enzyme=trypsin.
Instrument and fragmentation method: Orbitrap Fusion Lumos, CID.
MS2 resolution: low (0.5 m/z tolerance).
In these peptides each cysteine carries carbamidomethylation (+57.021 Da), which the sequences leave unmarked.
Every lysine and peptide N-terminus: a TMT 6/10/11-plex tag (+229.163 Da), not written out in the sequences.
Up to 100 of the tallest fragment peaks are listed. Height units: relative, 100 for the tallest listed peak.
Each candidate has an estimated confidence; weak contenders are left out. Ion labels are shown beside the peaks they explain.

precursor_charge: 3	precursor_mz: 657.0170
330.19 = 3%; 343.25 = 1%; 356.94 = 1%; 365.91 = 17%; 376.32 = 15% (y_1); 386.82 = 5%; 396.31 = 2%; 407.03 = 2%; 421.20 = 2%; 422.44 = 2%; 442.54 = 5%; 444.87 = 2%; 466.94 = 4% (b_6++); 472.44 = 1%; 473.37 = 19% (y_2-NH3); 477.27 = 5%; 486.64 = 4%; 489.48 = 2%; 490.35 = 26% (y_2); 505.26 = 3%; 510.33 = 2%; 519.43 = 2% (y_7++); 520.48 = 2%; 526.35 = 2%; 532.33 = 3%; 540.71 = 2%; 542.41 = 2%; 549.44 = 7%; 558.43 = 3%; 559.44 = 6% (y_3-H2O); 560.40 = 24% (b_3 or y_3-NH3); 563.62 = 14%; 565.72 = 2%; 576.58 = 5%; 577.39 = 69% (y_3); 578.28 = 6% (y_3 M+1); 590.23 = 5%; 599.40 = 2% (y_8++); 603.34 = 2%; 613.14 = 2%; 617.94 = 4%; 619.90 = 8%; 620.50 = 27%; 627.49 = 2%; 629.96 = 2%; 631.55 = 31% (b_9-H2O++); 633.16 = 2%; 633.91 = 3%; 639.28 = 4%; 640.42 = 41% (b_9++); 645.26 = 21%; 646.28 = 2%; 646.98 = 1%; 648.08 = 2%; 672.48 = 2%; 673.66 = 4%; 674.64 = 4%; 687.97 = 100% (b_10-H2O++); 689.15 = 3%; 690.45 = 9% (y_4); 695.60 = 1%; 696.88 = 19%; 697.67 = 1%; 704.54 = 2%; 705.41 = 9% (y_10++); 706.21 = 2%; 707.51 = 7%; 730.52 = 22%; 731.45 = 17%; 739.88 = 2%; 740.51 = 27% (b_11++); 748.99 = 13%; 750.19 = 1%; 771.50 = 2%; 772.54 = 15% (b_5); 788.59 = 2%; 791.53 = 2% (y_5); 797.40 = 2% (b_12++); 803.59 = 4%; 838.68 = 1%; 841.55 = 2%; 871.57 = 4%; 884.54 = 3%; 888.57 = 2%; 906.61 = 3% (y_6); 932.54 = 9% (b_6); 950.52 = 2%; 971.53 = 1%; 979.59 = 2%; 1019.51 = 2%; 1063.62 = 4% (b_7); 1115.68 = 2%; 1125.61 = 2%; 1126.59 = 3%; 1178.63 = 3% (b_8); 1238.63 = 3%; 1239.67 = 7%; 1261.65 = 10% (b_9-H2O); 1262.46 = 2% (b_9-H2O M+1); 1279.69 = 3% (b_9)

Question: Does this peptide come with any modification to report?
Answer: Nope.

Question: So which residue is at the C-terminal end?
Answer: K, that is, lysine.

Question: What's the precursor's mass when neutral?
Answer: 1968.029 Da; that is (m/z − 1.00728) times 3.

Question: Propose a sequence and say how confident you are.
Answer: GICVICMDTISNK
Reliability: secure